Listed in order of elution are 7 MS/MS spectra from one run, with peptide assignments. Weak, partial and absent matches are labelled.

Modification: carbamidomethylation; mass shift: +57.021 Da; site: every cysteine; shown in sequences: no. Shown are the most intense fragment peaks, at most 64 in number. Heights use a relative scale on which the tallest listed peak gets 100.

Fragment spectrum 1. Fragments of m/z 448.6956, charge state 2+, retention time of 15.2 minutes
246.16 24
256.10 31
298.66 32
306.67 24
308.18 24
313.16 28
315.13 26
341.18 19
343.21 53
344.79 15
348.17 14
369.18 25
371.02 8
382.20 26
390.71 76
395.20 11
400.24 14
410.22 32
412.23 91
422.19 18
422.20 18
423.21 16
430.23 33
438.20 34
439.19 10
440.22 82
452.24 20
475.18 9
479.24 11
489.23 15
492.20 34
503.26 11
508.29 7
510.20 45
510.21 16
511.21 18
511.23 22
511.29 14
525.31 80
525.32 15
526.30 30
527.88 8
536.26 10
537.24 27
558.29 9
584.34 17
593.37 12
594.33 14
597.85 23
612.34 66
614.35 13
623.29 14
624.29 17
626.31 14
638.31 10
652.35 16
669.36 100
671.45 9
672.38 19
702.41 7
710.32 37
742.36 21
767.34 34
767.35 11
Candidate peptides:
* EGSLS[Phospho]PAR | confident
Formula: C33H58N11O16P
Intensity explained: 39%
From protein: F-box only protein 42 (FBXO42, Q6P3S6)
Residues: 425-432
Species: Homo sapiens
Residues whose order the peaks leave open: A7-R8
Annotated peaks:
y2 +AR: 246.16
y3 +P: 343.21
y4 +S[Phospho]: 510.21
y5 +L: 623.29
y6 +S: 710.32
y7 +G: 767.34
y4-H3PO4: 412.23
y4-H2O: 492.20
y5-H3PO4: 525.31
y6-H3PO4: 612.34
y6-H3PO4^2+: 306.67
y7-H3PO4: 669.36
b3-H2O: 256.10
b4-H2O: 369.18
b7-H3PO4: 624.29

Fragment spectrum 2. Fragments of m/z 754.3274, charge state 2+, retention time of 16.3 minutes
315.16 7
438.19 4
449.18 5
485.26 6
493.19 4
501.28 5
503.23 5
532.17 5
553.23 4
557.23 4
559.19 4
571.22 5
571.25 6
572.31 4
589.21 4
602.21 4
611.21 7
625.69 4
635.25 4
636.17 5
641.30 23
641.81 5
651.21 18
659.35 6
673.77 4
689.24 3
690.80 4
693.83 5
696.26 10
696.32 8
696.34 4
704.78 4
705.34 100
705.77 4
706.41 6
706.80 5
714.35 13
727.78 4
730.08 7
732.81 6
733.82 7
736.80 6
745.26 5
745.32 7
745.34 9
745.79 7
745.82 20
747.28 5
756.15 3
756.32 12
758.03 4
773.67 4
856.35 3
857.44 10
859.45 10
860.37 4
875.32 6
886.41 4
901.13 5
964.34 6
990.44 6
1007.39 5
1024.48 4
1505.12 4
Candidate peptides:
* [Gln->pyro-Glu]-QDTRS[Phospho]PTSAPTQR | likely
* [Gln->pyro-Glu]-QDT[Phospho]RSPTSAPTQR | unlikely
From protein: Tensin-2 (TNS2, Q63HR2)
Residues: 927-939
Species: Homo sapiens
Annotated peaks (first sequence):
y4: 501.28
y5 +A: 572.31
y6 +S: 659.35
y8 +PT: 857.44
y11^2+ +TRS[Phospho]: 641.30
b5: 651.21
b9: 1007.39
b5-H3PO4: 553.23
precursor-H3PO4^2+: 705.34
precursor-H2O^2+: 745.32
precursor-NH3^2+: 745.82

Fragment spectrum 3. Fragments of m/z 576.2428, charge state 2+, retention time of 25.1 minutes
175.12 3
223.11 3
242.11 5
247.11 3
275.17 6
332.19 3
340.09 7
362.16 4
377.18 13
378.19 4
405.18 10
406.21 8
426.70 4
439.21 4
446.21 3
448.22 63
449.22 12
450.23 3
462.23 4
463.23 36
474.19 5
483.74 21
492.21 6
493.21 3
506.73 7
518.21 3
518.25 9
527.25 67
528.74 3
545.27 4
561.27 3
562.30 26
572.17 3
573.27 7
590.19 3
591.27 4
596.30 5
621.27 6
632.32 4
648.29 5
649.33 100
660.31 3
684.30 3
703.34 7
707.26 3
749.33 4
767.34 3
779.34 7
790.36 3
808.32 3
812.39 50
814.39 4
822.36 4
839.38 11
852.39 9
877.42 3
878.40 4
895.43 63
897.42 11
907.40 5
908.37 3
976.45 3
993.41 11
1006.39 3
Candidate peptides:
* SAT[Phospho]YSVGMQK | confident
Formula: C45H75N12O19PS
Intensity explained: 72%
Residues whose order the peaks leave open: S1-A2, Q9-K10
Annotated peaks:
y2 +QK: 275.17
y3 +M: 406.21
y4 +G: 463.23
y5 +V: 562.30
y6 +S: 649.33
y7 +Y: 812.39
y8 +T[Phospho]: 993.41
b3 +SAT[Phospho]: 340.09
b5 +YS: 590.19
y5-NH3: 545.27
y8-H3PO4: 895.43
y8-H3PO4^2+: 448.22
y9-H3PO4^2+: 483.74
b3-H3PO4: 242.11
b4-H3PO4: 405.18
b5-H3PO4: 492.21
b5-H2O: 572.17
b6-H3PO4: 591.27
b7-H3PO4: 648.29
b8-H3PO4: 779.34
b9-H3PO4: 907.40
precursor-H3PO4^2+: 527.25

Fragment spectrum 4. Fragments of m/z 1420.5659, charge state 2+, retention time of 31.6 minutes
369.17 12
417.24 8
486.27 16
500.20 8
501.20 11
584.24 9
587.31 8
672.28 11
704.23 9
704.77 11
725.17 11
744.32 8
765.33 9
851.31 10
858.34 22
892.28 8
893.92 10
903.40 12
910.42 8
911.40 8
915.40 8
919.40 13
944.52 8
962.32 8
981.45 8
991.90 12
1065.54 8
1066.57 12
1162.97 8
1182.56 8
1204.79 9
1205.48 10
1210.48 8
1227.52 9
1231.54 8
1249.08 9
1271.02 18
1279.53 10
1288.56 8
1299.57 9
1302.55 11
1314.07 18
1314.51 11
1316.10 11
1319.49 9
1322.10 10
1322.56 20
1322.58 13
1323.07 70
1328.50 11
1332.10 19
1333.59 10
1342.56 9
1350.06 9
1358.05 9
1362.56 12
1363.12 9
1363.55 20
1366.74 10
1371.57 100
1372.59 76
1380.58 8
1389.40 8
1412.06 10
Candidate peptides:
* SPDEATAADQESEDDLSAS[Phospho]RTS[Phospho]LER | possible
* SPDEATAADQES[Phospho]EDDLSASRTS[Phospho]LER | unlikely
* SPDEATAADQESEDDLS[Phospho]ASRTS[Phospho]LER | unlikely
* SPDEATAADQESEDDLSASRT[Phospho]S[Phospho]LER | unlikely
From protein: FERM, ARHGEF and pleckstrin domain-containing protein 1 (FARP1, Q9Y4F1)
Residues: 878-902
Species: Homo sapiens
Annotated peaks (first sequence):
y3 +LER: 417.24
y4 +S[Phospho]: 584.24
y10: 1279.53
y16^2+: 991.90
y22^2+: 1271.02
y23^2+ +D: 1328.50
b5: 500.20
b7 +TA: 672.28
b9 +AD: 858.34
y4-H3PO4: 486.27
y5-H3PO4: 587.31
y7-H3PO4: 910.42
y8-H3PO4: 981.45
y23-H2O^2+: 1319.49
b13-NH3: 1314.51
precursor-H3PO4^2+: 1371.57
precursor-NH3^2+: 1412.06

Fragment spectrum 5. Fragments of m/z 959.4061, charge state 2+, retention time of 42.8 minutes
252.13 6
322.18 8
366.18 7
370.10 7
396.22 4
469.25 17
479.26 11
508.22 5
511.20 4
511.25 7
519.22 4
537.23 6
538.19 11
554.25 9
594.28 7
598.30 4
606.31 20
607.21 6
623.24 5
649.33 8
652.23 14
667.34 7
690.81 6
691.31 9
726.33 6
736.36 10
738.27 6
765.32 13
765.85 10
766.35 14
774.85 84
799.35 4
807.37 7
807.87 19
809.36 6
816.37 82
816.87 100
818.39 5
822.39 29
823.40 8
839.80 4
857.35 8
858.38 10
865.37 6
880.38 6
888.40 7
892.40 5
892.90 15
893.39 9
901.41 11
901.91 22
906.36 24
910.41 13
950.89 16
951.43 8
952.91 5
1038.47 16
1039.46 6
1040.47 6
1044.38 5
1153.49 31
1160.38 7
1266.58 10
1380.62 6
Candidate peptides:
* STT[Phospho]PANLDSESEHFFR | confident
Formula: C79H117N22O32P
Intensity explained: 64%
From protein: Serine-protein kinase ATM (ATM, Q13315)
Residues: 1883-1898
Species: Homo sapiens
Residues whose order the peaks leave open: S1-T2, D8-S9, S11-E12, F15-R16
Annotated peaks:
y2 +FR: 322.18
y3 +F: 469.25
y4 +H: 606.31
y6 +SE: 822.39
y7 +E: 951.43
y9 +DS: 1153.49
y10 +L: 1266.58
y11 +N: 1380.62
y11^2+: 690.81
y12^2+ +A: 726.33
y13^2+ +P: 774.85
y14^2+ +T[Phospho]: 865.37
b3 +STT[Phospho]: 370.10
b5 +PA: 538.19
b6 +N: 652.23
b7 +L: 765.32
y13-H2O^2+: 765.85
y13-NH3^2+: 766.35
y14-H3PO4^2+: 816.37
b6-H3PO4: 554.25
b7-H3PO4: 667.34
precursor-H3PO4^2+: 910.41
precursor-NH3^2+: 950.89
int PANL: 396.22
int PANLD: 511.25
y11^2+ isotope: 691.31
y14-H3PO4^2+ isotope: 816.87

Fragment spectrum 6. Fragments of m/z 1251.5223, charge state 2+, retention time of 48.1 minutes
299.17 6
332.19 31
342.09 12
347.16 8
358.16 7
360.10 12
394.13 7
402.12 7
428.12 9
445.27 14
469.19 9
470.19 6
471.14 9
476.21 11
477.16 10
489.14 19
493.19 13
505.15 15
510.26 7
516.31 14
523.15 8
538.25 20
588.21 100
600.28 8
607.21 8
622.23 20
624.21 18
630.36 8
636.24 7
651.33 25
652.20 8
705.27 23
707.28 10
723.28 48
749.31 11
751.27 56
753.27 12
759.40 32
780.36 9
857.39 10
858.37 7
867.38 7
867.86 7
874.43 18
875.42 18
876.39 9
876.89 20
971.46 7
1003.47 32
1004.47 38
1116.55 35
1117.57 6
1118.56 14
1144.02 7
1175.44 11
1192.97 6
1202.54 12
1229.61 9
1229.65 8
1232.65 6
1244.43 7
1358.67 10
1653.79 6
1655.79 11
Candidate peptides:
* VEEDDYPS[Phospho]EELLEDENAINAK | confident
Formula: C102H157N24O47P
Intensity explained: 61%
From protein: Transport and Golgi organization protein 1 homolog (MIA3, Q5JRA6)
Residues: 720-740
Species: Homo sapiens
Residues whose order the peaks leave open: V1-E3, P7-E9, N19-K21
Annotated peaks:
y3 +NAK: 332.19
y4 +I: 445.27
y5 +A: 516.31
y6 +N: 630.36
y7 +E: 759.40
y8 +D: 874.43
y9 +E: 1003.47
y10 +L: 1116.55
y11 +L: 1229.65
y12 +E: 1358.67
y15^2+ +PS[Phospho]E: 876.39
b3 +VEE: 358.16
b5 +DD: 588.21
b6 +Y: 751.27
y8-NH3: 857.39
y15-H3PO4: 1653.79
y15-H2O^2+: 867.38
y15-NH3^2+: 867.86
y20-H2O^2+: 1192.97
b10-H3PO4: 1175.44
a6: 723.28
precursor-H3PO4^2+: 1202.54
int NAI: 299.17
int EDD-H2O: 342.09
int EDD: 360.10
int YPS[Phospho]: 428.12
int EEDD: 489.14
int PS[Phospho]EE: 523.15
int PS[Phospho]EELL: 749.31
y9 isotope: 1004.47

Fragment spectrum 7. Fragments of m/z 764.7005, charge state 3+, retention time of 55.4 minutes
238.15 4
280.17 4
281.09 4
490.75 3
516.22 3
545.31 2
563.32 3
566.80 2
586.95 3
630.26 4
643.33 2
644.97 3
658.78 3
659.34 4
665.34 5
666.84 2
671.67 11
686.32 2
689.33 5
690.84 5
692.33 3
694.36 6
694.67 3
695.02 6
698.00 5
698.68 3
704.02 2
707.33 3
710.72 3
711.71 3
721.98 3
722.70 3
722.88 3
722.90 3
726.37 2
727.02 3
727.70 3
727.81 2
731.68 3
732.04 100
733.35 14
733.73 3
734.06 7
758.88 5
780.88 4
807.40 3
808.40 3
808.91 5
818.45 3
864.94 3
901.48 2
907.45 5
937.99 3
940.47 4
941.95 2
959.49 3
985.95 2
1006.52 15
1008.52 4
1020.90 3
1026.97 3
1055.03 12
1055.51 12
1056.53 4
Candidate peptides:
* LS[Phospho]PTSLVHPVM[Oxidation]STLPELSCK | probable
Formula: C96H163N24O34PS2
Intensity explained: 41%
From protein: LIM domain-containing protein 1 (LIMD1, Q9UGP4)
Residues: 383-402
Species: Homo sapiens
Residues whose order the peaks leave open: L1-S2, P3-T4, S5-L6, V7-H8, P9-L14, P15-K20
Annotated peaks:
y6: 733.35
y12^2+: 689.33
y14^2+ +VH: 807.40
y16^2+ +SL: 907.45
y18^2+ +PT: 1006.52
b2 +LS[Phospho]: 281.09
b3-H3PO4: 280.17
precursor-H3PO4^3+: 732.04

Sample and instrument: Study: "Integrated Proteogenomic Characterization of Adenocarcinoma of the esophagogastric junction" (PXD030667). Biological source: Homo sapiens. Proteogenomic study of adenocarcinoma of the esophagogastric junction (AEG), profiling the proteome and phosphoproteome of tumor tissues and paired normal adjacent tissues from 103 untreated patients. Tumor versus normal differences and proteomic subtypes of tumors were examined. Tissue ground in liquid nitrogen, Triton X-100 lysis, TCA precipitation, trypsin digestion; IMAC phosphopeptide enrichment for phosphoproteome; nanoElute nanoLC on 25 cm C18 column, timsTOF Pro in PASEF mode. Digested with trypsin.